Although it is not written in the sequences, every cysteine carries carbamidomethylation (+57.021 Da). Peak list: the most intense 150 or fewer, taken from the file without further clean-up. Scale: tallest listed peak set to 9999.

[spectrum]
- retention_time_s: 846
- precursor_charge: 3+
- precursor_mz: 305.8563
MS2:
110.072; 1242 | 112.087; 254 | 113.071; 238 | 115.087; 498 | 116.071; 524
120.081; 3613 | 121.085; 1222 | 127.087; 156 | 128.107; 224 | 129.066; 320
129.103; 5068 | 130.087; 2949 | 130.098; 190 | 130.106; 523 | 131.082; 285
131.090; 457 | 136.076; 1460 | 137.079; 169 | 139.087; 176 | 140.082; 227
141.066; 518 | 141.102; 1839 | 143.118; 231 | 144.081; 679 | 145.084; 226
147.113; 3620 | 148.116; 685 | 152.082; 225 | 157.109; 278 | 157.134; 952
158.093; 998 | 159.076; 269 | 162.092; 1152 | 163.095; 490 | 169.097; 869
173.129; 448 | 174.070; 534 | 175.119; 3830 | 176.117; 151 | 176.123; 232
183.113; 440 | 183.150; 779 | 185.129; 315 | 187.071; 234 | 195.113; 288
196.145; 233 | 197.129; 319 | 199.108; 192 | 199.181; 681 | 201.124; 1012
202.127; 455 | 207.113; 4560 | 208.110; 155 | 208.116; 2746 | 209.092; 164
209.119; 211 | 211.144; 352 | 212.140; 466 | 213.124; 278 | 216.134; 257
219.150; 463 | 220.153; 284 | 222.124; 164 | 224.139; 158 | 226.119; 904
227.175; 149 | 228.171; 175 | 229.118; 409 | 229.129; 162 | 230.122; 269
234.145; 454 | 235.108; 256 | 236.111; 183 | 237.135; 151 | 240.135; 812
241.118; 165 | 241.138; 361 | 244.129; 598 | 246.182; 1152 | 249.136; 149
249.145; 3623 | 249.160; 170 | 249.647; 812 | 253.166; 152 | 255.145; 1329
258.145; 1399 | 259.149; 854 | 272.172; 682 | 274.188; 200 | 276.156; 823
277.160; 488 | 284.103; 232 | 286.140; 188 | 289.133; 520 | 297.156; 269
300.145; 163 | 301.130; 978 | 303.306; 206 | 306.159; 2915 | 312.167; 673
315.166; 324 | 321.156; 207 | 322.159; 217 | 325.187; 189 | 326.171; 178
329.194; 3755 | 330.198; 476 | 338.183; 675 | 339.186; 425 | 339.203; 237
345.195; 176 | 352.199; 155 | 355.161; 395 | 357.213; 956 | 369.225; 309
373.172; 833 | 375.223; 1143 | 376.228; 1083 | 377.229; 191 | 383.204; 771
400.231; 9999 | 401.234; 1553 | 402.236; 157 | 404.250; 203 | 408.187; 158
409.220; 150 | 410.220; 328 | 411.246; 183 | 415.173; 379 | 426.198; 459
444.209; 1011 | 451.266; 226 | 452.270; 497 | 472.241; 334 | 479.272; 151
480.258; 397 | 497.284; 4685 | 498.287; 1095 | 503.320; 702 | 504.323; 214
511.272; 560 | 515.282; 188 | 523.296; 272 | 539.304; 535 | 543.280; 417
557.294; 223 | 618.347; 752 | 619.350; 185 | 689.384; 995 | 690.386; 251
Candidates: {"ILADKEVK": 0.90}
PTMs: none; Chemical formula: C41H74N10O13; Theoretical neutral mass: 914.5437 Da; Precursor error: +3.7 ppm; Cleavages seen: 6 of 7; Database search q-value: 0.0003; Order not fixed by the main ion series: none
Peaks accounted for:
y1 +K 147.113
y2 +V 246.182
y3 +E 375.223
y4 +K 503.320
y5 +D 618.347
y6 +A 689.384
y6(2+) 345.195
b2 +IL 227.175
y1-18 129.103
y1-17 130.087
y2-18 228.171
y3-18 357.213
a2 199.181
y1-18 M+1 130.106
y1 M+1 148.116
y4 M+1 504.323
y5 M+1 619.350
y6 M+1 690.386

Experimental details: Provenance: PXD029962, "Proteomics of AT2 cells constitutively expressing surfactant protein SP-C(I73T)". Sample from Mus musculus. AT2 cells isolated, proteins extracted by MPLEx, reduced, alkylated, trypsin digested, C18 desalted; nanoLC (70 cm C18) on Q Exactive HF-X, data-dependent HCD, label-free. Recorded for this sample: strain: C57BL/6J; material: isolated lung alveolar type 2 cells; genotype: Sftpc I73T knock-in (I73T/CreERT). The protease here was trypsin. Frag. method: HCD.